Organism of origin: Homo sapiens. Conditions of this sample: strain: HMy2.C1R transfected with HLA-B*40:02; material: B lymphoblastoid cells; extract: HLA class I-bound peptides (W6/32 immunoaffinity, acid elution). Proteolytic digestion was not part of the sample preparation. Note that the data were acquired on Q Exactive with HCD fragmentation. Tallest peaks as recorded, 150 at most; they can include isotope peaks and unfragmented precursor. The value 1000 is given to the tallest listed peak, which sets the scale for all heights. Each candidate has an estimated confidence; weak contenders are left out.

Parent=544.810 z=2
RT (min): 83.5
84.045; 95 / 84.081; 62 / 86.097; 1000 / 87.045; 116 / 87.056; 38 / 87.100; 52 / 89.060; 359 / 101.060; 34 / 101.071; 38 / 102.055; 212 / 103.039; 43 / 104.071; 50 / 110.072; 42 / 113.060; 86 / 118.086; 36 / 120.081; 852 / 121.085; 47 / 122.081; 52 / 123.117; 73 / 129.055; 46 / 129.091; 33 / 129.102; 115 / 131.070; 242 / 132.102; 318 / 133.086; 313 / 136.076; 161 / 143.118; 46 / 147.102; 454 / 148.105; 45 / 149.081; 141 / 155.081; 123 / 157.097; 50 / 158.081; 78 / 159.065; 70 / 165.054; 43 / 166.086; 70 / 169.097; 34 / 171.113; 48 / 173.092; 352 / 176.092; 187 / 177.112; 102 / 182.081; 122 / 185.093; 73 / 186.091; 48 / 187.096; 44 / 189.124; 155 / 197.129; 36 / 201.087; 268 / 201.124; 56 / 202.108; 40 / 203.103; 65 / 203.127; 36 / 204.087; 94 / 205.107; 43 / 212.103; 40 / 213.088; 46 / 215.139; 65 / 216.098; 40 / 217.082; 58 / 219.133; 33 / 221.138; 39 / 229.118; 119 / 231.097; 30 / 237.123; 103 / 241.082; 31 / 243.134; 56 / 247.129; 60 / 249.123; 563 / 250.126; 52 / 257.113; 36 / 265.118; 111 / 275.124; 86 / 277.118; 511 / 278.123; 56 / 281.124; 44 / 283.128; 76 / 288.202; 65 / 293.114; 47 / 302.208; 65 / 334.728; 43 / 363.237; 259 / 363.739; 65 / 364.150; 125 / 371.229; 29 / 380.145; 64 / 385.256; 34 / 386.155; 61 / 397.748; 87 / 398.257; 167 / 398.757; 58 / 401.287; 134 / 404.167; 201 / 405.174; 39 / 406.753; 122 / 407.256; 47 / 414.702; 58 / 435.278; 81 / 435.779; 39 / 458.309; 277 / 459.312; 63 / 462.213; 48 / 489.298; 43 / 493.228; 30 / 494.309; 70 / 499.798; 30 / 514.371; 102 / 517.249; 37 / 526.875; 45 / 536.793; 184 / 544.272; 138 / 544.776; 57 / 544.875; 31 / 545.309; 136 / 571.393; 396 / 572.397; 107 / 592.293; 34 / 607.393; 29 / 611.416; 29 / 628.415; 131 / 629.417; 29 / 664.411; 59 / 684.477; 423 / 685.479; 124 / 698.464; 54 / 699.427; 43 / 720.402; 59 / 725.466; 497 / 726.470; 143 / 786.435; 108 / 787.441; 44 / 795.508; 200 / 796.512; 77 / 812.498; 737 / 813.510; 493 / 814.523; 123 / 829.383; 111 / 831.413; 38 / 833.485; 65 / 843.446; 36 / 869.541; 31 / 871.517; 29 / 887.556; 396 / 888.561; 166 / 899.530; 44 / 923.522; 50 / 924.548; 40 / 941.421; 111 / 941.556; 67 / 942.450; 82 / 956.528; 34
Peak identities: 132.102 y1 +I; 288.202 y2 +R; 401.287 y3 +L; 514.371 y4 +I; 628.415 y5 +N; 725.466 y6 +P; 363.237 y6++; 812.498 y7 +S; 406.753 y7++; 277.118 b2 +FE; 364.150 b3 +S; 397.748 y7-H2O++; 249.123 a2; 84.045 imm(E-H2O); 86.097 imm(L/I); 87.056 imm(N); 102.055 imm(E); 120.081 imm(F); 87.100 imm(L/I) isotope; 121.085 imm(F) isotope; 250.126 a2 isotope; 278.123 b2 isotope; 363.739 y6++ isotope; 407.256 y7++ isotope; 629.417 y5 isotope; 726.470 y6 isotope
Peptide call: FESPNILRI (0.99)
Mods: none; Monoisotopic mass: 1087.6026 Da; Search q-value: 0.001; Protein match: Mixed lineage kinase domain-like protein (MLKL, Q8NB16); Organism: Homo sapiens; Stretches of unproven order: F1-E2